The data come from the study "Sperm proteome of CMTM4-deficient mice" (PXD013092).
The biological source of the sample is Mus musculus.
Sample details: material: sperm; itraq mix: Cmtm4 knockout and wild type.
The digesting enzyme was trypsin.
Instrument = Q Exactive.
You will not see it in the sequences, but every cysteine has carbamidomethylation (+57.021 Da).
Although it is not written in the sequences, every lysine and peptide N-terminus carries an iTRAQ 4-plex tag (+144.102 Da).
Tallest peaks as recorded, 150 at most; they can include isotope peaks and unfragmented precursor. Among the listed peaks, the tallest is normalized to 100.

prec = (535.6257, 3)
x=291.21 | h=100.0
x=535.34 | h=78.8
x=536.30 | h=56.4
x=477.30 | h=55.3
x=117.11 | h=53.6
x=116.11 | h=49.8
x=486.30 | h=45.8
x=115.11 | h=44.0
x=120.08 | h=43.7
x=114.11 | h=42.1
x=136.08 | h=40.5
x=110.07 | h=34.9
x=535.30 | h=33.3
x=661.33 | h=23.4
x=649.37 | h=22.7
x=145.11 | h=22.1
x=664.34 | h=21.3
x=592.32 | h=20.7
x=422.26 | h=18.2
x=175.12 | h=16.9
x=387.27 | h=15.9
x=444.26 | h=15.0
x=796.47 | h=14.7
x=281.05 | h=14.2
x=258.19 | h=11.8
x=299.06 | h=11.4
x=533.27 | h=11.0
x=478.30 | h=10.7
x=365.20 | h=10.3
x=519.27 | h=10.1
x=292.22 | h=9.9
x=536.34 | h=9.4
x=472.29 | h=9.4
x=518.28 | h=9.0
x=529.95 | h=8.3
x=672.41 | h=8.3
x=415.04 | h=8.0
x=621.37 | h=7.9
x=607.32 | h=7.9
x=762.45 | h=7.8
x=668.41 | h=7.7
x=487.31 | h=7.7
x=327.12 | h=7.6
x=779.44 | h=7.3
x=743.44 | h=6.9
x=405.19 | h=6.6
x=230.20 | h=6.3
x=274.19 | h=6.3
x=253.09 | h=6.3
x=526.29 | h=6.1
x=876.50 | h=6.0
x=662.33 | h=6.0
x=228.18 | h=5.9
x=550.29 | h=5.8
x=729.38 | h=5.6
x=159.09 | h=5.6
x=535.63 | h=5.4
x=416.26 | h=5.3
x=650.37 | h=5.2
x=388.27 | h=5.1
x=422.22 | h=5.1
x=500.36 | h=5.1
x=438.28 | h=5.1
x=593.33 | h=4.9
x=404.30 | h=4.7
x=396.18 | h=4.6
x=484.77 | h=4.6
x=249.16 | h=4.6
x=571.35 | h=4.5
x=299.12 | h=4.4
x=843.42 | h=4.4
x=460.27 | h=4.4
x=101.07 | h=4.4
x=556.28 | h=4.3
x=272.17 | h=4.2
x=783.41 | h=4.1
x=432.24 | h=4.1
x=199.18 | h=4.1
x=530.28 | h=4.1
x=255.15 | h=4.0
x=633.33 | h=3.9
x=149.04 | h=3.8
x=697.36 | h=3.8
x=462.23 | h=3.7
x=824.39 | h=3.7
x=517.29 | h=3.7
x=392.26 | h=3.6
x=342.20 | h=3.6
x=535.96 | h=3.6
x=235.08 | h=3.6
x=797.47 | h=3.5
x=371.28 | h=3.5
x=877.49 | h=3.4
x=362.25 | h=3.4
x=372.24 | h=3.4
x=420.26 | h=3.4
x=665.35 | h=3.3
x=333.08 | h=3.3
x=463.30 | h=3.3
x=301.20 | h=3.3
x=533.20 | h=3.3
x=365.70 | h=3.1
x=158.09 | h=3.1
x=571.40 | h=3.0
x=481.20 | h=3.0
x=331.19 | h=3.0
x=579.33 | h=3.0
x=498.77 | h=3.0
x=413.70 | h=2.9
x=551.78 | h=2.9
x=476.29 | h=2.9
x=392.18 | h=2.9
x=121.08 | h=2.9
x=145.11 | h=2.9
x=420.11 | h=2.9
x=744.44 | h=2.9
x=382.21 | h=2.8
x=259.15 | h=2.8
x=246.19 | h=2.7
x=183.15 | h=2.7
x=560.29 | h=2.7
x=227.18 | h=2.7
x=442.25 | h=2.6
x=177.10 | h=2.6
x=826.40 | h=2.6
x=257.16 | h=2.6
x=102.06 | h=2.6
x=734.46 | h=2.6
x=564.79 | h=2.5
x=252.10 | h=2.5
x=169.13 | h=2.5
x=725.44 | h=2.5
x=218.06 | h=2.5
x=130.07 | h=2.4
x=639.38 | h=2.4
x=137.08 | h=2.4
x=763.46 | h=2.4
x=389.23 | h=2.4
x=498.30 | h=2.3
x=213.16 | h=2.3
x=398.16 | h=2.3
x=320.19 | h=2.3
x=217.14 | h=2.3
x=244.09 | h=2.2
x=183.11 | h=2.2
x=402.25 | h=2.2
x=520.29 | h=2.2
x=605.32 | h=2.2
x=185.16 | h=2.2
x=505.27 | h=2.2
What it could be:
* LLDYLNHDWK - near certain, 99%
Calculated monoisotopic mass: 1603.8602 Da; Explained intensity: 50%; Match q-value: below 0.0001; From protein: Intermembrane lipid transfer protein VPS13A (Vps13a, Q5H8C4); Neutral mass: 1603.855 Da
Annotation: immonium H (110.07), reporter ion (114.11), reporter ion (115.11), reporter ion (116.11), reporter ion (117.11), immonium Y (136.08), immonium Y+i (137.08), intact tag (145.11), immonium W (159.09), a1 (230.20), internal HD (253.09), b1 (258.19), y1-17 (274.19), y1 (291.21), y1+i (292.22), y4^2 (365.20), y4^2+i (365.70), b2 (371.28), internal LDY (392.18), y5-17^2 (413.70), y5^2 (422.22), y2-17 (460.27), y2 (477.30), y2+i (478.30), b3 (486.30), b3+i (487.31), b7-17^2 (498.77), internal LDYL (505.27), prec-17^3 (529.95), prec-17^3+i (530.28), prec^3 (535.63), prec^3+i (535.96), y7-17^2 (551.78), b8-17^2 (556.28), y7^2 (560.29), b8^2 (564.79), y3 (592.32), y3+i (593.33), a4 (621.37), b4 (649.37), b4+i (650.37), y4 (729.38), a5 (734.46), b5 (762.45), b5+i (763.46), y5-17 (826.40), y5 (843.42), b6 (876.50), b6+i (877.49)